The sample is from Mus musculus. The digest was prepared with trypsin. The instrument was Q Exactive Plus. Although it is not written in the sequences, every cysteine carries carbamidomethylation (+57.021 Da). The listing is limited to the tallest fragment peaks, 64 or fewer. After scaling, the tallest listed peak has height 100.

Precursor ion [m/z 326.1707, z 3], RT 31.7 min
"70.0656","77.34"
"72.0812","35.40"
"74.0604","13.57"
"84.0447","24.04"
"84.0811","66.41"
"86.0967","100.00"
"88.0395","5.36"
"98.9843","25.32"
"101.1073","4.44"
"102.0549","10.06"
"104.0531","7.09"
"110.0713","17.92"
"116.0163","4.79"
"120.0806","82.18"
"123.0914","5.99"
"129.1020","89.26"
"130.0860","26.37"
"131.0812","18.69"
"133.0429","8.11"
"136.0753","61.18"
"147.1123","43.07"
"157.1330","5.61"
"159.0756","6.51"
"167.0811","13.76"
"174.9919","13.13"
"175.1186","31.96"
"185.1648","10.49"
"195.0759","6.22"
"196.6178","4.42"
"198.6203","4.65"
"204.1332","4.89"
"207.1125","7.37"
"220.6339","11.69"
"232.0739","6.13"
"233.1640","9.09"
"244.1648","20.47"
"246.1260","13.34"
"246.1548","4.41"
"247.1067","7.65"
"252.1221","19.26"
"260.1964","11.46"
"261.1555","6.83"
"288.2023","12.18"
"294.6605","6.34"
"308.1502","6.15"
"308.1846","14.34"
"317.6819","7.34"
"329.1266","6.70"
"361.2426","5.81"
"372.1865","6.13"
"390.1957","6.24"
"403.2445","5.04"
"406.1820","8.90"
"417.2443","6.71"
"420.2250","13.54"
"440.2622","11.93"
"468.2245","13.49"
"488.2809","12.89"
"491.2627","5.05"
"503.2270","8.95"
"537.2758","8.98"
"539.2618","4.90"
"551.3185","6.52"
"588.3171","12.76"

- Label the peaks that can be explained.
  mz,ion
147.1123,y1
74.0604,y1++
260.1964,y2
420.2250,y3
491.2627,y4
588.3171,y5
294.6605,y5++
129.1020,y1-H2O
130.0860,y1-NH3
468.2245,b4-H2O
539.2618,b5-H2O
102.0549,a1
329.1266,internal-PAC
70.0656,P immonium
84.0447,E-H2O immonium
84.0811,K-NH3 immonium
86.0967,L/I immonium
101.1073,K immonium
104.0531,M immonium
133.0429,C(cam) immonium

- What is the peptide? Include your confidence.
    EMKPACIK: 0.98